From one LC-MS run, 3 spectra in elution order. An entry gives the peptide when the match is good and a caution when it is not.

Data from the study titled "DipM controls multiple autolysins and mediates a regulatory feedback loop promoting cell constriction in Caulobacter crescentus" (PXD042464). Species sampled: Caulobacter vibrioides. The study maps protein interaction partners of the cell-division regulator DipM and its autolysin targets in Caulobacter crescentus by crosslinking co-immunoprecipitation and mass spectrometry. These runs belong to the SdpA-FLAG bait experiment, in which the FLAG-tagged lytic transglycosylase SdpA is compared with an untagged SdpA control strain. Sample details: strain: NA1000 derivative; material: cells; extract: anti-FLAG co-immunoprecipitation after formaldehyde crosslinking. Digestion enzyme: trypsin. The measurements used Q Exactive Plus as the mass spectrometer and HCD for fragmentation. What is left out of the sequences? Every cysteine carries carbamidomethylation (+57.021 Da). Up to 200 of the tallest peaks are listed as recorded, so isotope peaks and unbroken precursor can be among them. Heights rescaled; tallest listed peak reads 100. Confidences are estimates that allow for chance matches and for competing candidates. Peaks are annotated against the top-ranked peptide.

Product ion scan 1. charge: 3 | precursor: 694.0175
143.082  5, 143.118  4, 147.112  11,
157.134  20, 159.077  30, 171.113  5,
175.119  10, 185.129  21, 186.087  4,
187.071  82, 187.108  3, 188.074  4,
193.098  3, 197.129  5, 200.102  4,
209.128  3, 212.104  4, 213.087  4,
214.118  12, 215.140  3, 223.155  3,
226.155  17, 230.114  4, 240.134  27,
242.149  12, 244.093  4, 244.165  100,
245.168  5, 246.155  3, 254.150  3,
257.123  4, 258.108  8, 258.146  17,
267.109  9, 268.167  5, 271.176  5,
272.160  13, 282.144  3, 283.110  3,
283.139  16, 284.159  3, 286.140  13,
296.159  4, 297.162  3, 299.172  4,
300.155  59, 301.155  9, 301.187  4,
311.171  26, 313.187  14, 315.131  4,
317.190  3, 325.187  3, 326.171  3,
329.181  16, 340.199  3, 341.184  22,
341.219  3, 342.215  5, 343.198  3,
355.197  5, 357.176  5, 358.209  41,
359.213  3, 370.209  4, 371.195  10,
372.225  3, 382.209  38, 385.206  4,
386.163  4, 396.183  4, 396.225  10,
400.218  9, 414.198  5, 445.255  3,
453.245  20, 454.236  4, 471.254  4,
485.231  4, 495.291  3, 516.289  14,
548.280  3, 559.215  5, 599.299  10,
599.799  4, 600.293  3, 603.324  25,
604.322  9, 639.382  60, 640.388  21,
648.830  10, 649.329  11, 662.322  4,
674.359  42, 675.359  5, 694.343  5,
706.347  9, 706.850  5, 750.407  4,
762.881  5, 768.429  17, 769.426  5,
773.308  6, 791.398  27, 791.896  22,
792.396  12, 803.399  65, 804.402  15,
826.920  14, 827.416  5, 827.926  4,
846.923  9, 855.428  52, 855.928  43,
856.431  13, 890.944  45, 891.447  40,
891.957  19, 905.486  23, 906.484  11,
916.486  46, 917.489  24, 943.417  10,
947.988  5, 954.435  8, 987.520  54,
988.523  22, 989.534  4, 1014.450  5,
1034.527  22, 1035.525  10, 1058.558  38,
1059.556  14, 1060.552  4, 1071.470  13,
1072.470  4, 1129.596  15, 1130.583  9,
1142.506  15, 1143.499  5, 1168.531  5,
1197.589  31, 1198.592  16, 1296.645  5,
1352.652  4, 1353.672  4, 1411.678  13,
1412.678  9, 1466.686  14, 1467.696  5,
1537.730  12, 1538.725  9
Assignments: internal GL-CO = 143.118; y(1) = 147.112; internal IA-CO = 157.134; a(2) = 159.077; internal GL = 171.113; internal IA = 185.129; internal GAG = 186.087; b(2) = 187.071; b(2) isotope = 188.074; internal AGA = 200.102; internal NP = 212.104; y(2)-H2O = 226.155; internal IAG = 242.149; y(2) = 244.165; y(2) isotope = 245.168; internal AGAG = 257.123; internal EH = 267.109; a(3) = 272.160; b(3)-H2O = 282.144; internal GLD = 286.140; internal AIN = 299.172; b(3) = 300.155; b(3) isotope = 301.155; internal IAGA = 313.187; internal INP = 325.187; y(3)-H2O = 340.199; y(3)-NH3 = 341.184; a(4) = 343.198; internal AGLD = 357.176; y(3) = 358.209; y(3) isotope = 359.213; b(4) = 371.195; internal GLDV = 385.206; internal PAIN = 396.225; y(8)++ = 453.245; internal YEHE = 559.215; y(10)++ = 599.299; y(10)++ isotope = 599.799; y(6) = 639.382; y(6) isotope = 640.388; y(11)++ = 648.830; y(11)++ isotope = 649.329; y(12)++ = 706.347; y(12)++ isotope = 706.850; y(7)-H2O = 750.407; y(13)++ = 762.881; y(7) = 768.429; y(7) isotope = 769.426; y(14)++ = 791.398; y(14)++ isotope = 791.896; y(14)++ 2nd isotope = 792.396; y(15)++ = 826.920; y(15)++ isotope = 827.416; y(16)-NH3++ = 846.923; y(16)++ = 855.428; y(16)++ isotope = 855.928; y(16)++ 2nd isotope = 856.431; y(17)++ = 890.944; y(17)++ isotope = 891.447; y(8) = 905.486; y(8) isotope = 906.484; y(9) = 1034.527; y(9) isotope = 1035.525; y(10) = 1197.589; y(10) isotope = 1198.592; y(11) = 1296.645; y(12) = 1411.678; y(12) isotope = 1412.678
ID: GEIAGAGLDVYEHEPAINPK (0.99)
Mods: none
Share of listed intensity explained: 57%
Bond coverage: 16 of 19
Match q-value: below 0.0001
Precursor neutral mass: 2079.031 Da
Probable second peptide in the scan: ASVAAALEASAQAAR (2+, m/z 693.87): y(1) = 175.119; y(2) = 246.155; b(3) = 258.146; b(4) = 329.181; b(5) = 400.218; y(4) = 445.255; b(6) = 471.254; y(5) = 516.289; y(6) = 603.324; y(7) = 674.359; y(8) = 803.399; y(9) = 916.486; y(10) = 987.520; y(11) = 1058.558; y(12) = 1129.596

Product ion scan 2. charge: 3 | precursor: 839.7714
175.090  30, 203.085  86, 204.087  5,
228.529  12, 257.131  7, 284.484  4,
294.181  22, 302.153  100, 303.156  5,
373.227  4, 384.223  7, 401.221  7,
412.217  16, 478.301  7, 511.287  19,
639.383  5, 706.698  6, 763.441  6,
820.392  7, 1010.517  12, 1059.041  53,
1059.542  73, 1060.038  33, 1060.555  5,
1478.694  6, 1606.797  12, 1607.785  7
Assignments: a(2) = 175.090; b(2) = 203.085; b(2) isotope = 204.087; y(2) = 294.181; b(3) = 302.153; b(3) isotope = 303.156; a(4) = 373.227; b(4) = 401.221; internal PGSGL = 412.217; y(4) = 478.301; internal PGSGLV = 511.287; y(7) = 763.441; y(19)++ = 1010.517; y(20)++ = 1059.041; y(20)++ isotope = 1059.542; y(20)++ 2nd isotope = 1060.038; y(13) = 1478.694; y(14) = 1606.797
ID: AMVVPGSGLVKEQAEEEGLDAIFK (0.90)
Mods: none
Share of listed intensity explained: 89%
Bond coverage: 9 of 23
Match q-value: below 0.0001
Precursor neutral mass: 2516.292 Da

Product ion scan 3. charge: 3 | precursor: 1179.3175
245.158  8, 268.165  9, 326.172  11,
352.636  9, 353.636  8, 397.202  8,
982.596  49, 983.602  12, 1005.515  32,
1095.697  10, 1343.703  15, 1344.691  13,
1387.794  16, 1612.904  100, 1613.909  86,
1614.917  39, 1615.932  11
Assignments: internal APV = 268.165; internal PDI = 326.172; y(9) = 982.596; y(9) isotope = 983.602; b(11) = 1005.515; y(10) = 1095.697; b(15) = 1343.703; y(12) = 1387.794; y(15) = 1612.904; y(15) isotope = 1613.909; y(15) 2nd isotope = 1614.917; y(15) 3rd isotope = 1615.932
ID: GALDHLAAQGAPVAAPDIIAAPGAYELPLIAQTLAR (0.60); else other (0.40)
Precursor neutral mass: 3534.931 Da